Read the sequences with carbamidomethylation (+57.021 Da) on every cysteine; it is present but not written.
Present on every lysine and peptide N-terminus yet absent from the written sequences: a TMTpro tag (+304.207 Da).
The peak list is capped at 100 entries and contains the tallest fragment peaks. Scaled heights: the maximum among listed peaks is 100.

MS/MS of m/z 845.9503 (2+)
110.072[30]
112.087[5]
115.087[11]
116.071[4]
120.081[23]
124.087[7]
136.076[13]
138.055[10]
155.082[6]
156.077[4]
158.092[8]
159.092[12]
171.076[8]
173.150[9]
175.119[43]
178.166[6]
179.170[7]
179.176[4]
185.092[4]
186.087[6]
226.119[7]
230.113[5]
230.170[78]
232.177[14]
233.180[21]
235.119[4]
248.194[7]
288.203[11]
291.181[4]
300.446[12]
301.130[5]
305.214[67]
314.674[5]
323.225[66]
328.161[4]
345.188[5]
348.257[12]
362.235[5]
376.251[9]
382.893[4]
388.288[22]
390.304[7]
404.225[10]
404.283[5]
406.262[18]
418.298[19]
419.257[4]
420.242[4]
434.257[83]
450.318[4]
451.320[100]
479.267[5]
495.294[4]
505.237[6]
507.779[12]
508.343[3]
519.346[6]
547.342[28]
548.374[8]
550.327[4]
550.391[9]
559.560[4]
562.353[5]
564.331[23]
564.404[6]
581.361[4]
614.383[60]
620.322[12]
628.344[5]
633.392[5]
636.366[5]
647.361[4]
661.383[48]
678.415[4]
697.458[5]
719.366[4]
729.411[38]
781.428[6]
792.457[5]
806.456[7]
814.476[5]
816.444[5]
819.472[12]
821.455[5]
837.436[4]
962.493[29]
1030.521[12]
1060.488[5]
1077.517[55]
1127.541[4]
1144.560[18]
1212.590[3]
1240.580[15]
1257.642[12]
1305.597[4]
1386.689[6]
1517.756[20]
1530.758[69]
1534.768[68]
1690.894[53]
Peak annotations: 451.320: y1, 434.257: b1, 305.214: intact tag, 614.383: y2, 1077.517: b6, 1690.894: precursor, 661.383: b3, 729.411: y3, 962.493: b5, 547.342: b2, 1144.560: y6, 406.262: a1, 1240.580: b7, 136.076: Imm-Y, 1257.642: y7, 620.322: y7-18^2, 159.092: Imm-W, 1030.521: y5, 519.346: a2, 633.392: a3, 1060.488: b6-17, 1127.541: y6-17, 837.436: precursor-17^2, 1212.590: a7
Matches:
- ELNWDDYK [confident, 99%]
Mods: only the fixed ones
Formula: C65[13C]14H117N13[15N]4O23
Calculated monoisotopic mass: 1689.8859 Da
Intensity explained: 44%
Cleavages seen: 6 of 7
Source protein: Glycerol-3-phosphate dehydrogenase, mitochondrial (GPD2, P43304)
Neutral mass: 1689.886 Da
Order not shown by the fragments: W4-D5

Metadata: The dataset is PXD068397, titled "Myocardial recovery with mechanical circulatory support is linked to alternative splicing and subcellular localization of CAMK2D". Organism(s): Homo sapiens. Proteins were cut into peptides with trypsin. The instrument in this experiment was Q Exactive HF-X. These are deconvoluted peaks, so an ion of higher charge, the precursor included, can appear at its 1+ m/z.